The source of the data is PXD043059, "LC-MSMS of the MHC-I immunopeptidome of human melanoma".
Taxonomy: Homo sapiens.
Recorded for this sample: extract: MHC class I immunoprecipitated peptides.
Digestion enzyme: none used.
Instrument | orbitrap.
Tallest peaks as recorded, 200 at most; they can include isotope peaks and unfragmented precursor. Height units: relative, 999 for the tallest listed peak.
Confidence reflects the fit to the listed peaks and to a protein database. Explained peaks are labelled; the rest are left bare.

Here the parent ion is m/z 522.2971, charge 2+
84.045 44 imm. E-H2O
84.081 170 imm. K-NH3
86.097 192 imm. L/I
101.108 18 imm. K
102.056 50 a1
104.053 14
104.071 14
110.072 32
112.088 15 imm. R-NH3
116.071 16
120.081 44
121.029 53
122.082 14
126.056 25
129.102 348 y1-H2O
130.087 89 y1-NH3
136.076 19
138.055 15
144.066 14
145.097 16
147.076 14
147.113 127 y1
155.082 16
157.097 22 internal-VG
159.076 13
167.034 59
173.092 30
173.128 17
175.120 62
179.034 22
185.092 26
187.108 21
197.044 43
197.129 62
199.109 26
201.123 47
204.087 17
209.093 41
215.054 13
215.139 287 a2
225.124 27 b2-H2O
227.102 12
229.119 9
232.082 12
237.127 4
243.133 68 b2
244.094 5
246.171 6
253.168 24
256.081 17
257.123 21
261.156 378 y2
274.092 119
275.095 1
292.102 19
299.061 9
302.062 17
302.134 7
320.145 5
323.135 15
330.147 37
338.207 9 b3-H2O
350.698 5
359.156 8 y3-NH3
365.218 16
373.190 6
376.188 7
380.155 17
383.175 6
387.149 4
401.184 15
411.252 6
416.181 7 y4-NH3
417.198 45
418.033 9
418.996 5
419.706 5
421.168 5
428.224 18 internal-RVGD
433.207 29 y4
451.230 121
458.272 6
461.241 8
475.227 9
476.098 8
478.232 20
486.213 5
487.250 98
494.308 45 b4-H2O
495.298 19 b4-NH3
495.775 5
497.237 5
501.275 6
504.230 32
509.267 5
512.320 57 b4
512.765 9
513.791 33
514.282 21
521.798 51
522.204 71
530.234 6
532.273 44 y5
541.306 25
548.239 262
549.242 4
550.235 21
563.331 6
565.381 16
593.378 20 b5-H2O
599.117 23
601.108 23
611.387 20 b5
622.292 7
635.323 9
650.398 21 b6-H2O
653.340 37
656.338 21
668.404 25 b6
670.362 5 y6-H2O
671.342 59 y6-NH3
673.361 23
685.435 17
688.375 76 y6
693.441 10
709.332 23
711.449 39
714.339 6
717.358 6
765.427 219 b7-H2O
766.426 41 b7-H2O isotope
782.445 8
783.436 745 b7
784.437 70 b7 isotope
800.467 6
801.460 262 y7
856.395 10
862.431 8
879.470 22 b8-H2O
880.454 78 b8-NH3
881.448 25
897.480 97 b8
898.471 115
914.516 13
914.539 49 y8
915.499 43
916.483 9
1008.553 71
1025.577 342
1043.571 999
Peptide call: EIIRVGDNK (prob. 0.99)
Modified residues: none
Formula: C44H78N14O15
Calculated monoisotopic mass: 1042.5771 Da
Bond coverage: 8 of 8
Source protein: Serine/threonine-protein kinase MRCK alpha (CDC42BPA, Q5VT25)
Residues: 1258-1266
Neutral mass: 1042.580 Da
Order not shown by the fragments: none